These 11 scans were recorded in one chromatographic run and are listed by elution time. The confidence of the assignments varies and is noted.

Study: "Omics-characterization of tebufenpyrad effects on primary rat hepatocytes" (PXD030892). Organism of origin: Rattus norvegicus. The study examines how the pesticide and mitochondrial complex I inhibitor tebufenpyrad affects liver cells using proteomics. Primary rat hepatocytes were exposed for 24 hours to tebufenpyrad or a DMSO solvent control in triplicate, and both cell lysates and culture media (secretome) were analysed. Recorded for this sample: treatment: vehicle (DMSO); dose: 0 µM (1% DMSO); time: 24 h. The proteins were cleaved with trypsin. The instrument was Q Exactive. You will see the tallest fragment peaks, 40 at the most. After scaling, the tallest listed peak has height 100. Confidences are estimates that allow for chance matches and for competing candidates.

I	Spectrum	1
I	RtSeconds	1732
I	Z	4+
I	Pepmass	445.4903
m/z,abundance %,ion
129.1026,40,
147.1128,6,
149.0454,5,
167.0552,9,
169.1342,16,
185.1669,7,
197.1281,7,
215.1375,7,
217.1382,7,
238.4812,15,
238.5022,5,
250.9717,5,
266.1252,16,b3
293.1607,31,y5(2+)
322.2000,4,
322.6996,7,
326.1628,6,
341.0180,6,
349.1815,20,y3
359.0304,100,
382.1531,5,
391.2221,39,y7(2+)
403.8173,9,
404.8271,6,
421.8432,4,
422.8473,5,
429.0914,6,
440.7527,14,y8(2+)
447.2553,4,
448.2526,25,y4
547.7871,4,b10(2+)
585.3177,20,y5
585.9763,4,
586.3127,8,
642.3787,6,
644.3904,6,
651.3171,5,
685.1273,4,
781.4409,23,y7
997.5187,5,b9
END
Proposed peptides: {"AGHFDKEIVPVHVSSR via the M+1 peak": 0.90}
Calculated mass: 1776.9271 Da
Explained intensity: 38%
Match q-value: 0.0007

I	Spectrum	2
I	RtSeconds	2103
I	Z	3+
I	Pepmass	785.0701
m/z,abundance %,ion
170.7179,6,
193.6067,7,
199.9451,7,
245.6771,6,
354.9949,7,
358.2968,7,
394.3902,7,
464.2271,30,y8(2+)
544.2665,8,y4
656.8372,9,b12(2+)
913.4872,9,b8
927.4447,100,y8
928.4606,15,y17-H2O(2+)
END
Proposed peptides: {"NKVHLSFSPSQSLPASQTHMR via the M+1 peak": 0.60}

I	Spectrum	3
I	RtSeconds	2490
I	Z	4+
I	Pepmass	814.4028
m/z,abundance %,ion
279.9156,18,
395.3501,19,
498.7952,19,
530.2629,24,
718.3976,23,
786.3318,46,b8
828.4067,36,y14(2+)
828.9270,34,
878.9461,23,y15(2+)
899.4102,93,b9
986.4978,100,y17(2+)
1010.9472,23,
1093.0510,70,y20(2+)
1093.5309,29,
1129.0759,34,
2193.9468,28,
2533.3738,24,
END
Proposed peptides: {"QVADEGDALVAGGVSQTPSYLSC[Carbamidomethyl]KSETEVKK via the M+1 peak": 0.60}

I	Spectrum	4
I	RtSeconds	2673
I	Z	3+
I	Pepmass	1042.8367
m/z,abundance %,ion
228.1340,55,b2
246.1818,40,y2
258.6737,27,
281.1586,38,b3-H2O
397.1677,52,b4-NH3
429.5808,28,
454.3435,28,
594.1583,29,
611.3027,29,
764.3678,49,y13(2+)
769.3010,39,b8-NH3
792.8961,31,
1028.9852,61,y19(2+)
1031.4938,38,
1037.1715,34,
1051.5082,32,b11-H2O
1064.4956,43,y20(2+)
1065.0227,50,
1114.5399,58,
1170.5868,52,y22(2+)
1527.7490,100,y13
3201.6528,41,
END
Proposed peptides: {"QVADEGDALVAGGVSQTPSYLSC[Carbamidomethyl]KSETEVK via the M+1 peak": 0.60}

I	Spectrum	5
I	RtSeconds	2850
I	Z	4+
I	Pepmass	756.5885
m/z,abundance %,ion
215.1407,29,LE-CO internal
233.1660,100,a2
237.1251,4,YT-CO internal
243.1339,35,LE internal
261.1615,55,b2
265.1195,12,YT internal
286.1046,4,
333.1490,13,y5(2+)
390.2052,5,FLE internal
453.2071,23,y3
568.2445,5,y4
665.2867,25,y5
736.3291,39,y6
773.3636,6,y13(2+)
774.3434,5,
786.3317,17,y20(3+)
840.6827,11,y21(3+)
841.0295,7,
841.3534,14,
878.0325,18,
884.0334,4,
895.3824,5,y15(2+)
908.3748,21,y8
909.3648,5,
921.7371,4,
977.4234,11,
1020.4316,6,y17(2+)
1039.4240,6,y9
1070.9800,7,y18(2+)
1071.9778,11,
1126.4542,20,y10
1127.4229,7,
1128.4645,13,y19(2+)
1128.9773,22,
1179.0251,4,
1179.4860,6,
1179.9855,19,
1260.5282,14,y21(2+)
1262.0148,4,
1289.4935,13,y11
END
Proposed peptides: {"LFLEYTDTSYEDKKYSMGDAPDYDR via the M+1 peak": 0.99}
Calculated mass: 3021.3226 Da
Explained intensity: 77%
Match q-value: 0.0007

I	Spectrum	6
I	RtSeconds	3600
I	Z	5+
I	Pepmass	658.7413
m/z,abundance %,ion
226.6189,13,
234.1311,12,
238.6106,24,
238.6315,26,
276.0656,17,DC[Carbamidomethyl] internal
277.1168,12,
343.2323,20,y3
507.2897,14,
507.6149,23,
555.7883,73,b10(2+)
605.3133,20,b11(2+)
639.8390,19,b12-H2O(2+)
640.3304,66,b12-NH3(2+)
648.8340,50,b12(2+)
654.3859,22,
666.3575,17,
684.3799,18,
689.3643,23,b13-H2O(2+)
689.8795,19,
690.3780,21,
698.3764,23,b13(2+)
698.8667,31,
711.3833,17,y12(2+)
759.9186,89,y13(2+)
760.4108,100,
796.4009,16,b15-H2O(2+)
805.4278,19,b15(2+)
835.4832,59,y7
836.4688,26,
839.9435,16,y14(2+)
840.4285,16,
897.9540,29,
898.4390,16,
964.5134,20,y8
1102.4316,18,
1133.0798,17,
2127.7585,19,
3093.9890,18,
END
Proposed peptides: {"GLKDNFAHVQVSVVDC[Carbamidomethyl]PDLTKEPFTFPVK via the M+2 peak": 0.90}
Calculated mass: 3286.6696 Da
Explained intensity: 52%
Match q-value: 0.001

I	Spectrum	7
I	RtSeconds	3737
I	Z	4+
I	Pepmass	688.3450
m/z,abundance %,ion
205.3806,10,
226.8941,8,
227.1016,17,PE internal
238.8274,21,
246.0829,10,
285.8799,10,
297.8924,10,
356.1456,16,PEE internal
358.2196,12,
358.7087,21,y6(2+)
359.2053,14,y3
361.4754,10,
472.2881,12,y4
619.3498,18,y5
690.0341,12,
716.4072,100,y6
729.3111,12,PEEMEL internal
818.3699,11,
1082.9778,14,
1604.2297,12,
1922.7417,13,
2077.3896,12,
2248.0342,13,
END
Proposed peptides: {"AVPEEMELAKEEKC[Carbamidomethyl]EFLPFLSPR via the M+1 peak": 0.60}

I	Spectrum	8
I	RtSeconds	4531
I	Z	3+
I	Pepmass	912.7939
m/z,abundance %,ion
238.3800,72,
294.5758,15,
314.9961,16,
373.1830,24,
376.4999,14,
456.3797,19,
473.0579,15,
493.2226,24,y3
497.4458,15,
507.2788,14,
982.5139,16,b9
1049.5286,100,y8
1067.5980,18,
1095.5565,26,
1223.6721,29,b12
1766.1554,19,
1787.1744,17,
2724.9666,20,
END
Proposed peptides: {"REPLGVC[Carbamidomethyl]LGIGAWNYPFQIAC[Carbamidomethyl]WK via the M+1 peak": 0.60}

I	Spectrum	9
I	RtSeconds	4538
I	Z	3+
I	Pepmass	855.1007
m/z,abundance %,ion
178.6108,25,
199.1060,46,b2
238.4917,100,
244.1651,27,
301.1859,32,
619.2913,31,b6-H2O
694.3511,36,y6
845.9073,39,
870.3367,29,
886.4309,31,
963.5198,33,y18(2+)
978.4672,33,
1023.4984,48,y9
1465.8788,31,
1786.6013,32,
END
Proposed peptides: {"TPFGAYGGLLKDFTATDLTEFAAR via the M+1 peak": 0.60}

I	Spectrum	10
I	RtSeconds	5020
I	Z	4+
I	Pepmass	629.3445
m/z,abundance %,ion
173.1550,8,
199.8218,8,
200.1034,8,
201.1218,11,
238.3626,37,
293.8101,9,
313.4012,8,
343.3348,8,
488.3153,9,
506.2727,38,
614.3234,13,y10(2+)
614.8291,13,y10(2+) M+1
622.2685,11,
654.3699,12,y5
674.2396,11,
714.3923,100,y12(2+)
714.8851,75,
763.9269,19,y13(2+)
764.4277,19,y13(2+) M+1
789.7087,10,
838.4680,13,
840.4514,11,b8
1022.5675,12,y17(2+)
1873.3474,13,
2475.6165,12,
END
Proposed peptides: {"AAAQKLEQFVSILMESIPPRER via the M+1 peak": 0.90}
Calculated mass: 2512.3472 Da
Explained intensity: 41%
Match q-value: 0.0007

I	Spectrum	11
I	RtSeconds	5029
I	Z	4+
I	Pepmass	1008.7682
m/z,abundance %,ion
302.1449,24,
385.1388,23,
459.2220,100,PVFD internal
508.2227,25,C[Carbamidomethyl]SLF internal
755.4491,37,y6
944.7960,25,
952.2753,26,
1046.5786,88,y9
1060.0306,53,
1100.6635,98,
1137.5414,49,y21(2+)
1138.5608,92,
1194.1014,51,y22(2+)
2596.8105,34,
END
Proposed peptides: {"QAFQGDTVPVFDLLILGVGPDGHTC[Carbamidomethyl]SLFPGHPLLQER via the M+1 peak": 0.55}